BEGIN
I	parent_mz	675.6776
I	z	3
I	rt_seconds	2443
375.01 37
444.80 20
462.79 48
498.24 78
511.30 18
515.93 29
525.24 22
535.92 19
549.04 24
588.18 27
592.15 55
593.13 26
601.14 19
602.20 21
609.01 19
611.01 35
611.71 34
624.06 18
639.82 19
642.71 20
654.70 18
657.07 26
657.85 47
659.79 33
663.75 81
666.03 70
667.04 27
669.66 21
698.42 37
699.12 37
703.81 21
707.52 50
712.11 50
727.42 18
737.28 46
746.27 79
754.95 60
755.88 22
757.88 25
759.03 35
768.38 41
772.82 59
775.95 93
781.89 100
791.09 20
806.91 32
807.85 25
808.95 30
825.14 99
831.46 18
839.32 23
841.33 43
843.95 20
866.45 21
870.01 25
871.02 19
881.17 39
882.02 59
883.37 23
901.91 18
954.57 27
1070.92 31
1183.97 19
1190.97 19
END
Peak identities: 498.24 (y3), 611.01 (y4), 712.11 (y5), 841.33 (y6), 954.57 (y7), 746.27 (y13^2+), 781.89 (y14^2+), 831.46 (y15^2+), 657.07 (b13^2+), 669.66 (p-H2O^3+)
Peptide call: EYAVAGNGPVLIETIC(cam)YR (0.90)
Elemental formula: C90H141N23O28S; Mass error: +3.6 ppm; Share of listed intensity explained: 21%; Taxon: Trichococcus patagoniensis; Observed mass: 2024.011 Da; Order not shown by the fragments: E1-A3, G6-L11, C16-R18

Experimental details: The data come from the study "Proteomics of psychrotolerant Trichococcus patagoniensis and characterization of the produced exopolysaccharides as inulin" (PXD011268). Sample source (organism): Trichococcus patagoniensis. Recorded for this sample: strain: DSM 18806T; material: cells; treatment: growth at 30 °C; extract: French press lysate, in-gel tryptic digest; fraction: gel slice c. The protein sample was treated with trypsin for digestion. Instrument: LTQ Orbitrap, CID. Fragment m/z values are accurate only to about 0.5.